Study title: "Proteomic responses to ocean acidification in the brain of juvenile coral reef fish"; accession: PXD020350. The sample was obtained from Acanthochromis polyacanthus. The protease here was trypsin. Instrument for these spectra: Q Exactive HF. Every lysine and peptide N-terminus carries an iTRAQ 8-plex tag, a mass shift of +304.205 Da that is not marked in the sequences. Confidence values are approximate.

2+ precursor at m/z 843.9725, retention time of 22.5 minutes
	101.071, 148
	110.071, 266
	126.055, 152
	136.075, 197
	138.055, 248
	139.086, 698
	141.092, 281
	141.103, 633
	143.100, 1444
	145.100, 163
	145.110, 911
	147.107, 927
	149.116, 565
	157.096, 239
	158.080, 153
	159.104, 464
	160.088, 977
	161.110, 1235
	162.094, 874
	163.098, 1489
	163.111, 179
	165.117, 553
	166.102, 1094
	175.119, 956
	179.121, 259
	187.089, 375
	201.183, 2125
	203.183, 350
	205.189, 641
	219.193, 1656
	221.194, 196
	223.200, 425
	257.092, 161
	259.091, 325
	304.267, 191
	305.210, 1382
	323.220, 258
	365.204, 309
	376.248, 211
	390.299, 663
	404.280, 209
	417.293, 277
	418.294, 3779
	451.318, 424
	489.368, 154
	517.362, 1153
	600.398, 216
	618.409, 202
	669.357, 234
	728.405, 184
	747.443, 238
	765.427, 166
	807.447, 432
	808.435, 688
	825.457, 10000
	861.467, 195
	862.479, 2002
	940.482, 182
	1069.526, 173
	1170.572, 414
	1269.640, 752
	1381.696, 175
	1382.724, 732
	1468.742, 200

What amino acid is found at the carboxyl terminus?
It is arginine (R).

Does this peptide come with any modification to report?
No, none to report.

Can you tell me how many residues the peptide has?
13 residues long.

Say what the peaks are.
y1 (175.12), y7 (728.41), y8 (825.46), y9 (940.48), y10 (1069.53), y11 (1170.57), y12 (1269.64), b1 (418.29), b2 (517.36), b3 (618.41), b5 (862.48), y8-H2O (807.45), y8-NH3 (808.44), b3-H2O (600.40), a1 (390.30), a2 (489.37), cleaved tag (305.21)

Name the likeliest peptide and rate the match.
IVTEDPPASLNAR
ID confidence: near certain
Competing matches: none in contention

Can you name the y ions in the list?
y1, y7, y8, y9, y10, y11 and y12.

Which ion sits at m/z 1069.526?
m/z 1069.526 is labelled y10, which refers to the last 10 residues (EDPPASLNAR), charge 1+.